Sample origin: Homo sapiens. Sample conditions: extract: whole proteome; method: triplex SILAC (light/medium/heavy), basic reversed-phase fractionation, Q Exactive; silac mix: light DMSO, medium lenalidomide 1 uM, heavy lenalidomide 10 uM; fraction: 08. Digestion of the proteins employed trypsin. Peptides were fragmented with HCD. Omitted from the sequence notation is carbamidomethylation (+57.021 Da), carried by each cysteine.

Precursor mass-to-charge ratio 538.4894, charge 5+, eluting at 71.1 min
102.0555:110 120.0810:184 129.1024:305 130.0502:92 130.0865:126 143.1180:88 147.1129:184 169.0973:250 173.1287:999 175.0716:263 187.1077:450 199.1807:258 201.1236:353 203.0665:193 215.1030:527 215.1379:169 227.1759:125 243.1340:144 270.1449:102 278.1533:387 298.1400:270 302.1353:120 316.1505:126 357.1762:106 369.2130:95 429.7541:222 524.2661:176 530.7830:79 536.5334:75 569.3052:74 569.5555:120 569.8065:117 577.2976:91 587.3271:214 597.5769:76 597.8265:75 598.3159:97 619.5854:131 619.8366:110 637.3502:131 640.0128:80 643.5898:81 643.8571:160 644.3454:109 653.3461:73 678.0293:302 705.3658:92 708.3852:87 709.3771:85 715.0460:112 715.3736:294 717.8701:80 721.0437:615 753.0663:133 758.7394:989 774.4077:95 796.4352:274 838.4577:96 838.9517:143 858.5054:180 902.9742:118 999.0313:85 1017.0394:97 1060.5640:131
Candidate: VDSLLENLEKIEKEQSKQAVEMK
How sure: very high, 99%
Other possibilities: none
Mods: none
Elemental formula: C115H198N30O41S
Share of listed intensity explained: 48%
Cleavages seen: 15 of 22
Protein match: Heterogeneous nuclear ribonucleoproteins C1/C2 (HNRNPC, P07910)
Protein's organism: Homo sapiens
Fragment annotation: 102.0555 is imm E, 129.1024 is y1-18, 130.0865 is y1-17, 147.1129 is y1, 187.1077 is a2, 215.1030 is b2, 278.1533 is y2, 298.1400 is internal DSL-18, 302.1353 is b3, 316.1505 is internal DSL, 357.1762 is internal LEN, 577.2976 is y5, 640.0128 is y16^3+, 644.3454 is y11-18^2+, 653.3461 is y11^2+, 678.0293 is y17^3+, 705.3658 is y6, 717.8701 is y12^2+, 721.0437 is y18^3+, 758.7394 is y19^3+, 774.4077 is y13^2+, 796.4352 is y20^3+, 838.4577 is y14^2+, 838.9517 is y14^2+ isotope, 902.9742 is y15^2+